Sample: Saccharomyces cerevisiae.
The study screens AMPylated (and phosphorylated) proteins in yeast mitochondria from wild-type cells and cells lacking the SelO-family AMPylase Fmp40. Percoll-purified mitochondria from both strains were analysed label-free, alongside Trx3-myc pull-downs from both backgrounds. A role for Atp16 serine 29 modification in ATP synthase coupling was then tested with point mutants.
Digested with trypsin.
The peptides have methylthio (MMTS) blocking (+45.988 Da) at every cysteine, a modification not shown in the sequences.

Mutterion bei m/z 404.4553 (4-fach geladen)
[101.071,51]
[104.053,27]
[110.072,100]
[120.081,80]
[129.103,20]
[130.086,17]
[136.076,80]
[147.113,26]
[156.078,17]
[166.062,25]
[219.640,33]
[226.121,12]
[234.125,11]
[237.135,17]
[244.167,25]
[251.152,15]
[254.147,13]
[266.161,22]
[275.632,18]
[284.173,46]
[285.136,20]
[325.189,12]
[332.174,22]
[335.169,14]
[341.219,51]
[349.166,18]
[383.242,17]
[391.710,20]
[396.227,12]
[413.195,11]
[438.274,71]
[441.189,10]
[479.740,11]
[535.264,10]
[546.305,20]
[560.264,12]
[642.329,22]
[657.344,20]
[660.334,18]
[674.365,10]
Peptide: IHFHQFMQYVHK (99%)
Molecular formula: C77H107N21O16S | Calculated monoisotopic mass: 1613.7925 Da | Mass error: -0.3 ppm | Share of listed intensity explained: 61% | Cleavages seen: 7 of 11 | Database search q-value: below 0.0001 | Measured neutral mass: 1613.792 Da
Peak identities: y1 (147.113), y2 (284.173), y3 (383.242), y4 (546.305), y5 (674.365), b2 (251.152), b5^2 (332.174), b8^2 (535.264), y1-H2O (129.103), y1-NH3 (130.086), y2-H2O (266.161), y5-NH3 (657.344), VH internal (237.135), HF internal (285.136), FHQ internal (413.195), FHQF internal (560.264), imm Q (101.071), imm M (104.053), imm H (110.072), imm F (120.081), imm Y (136.076)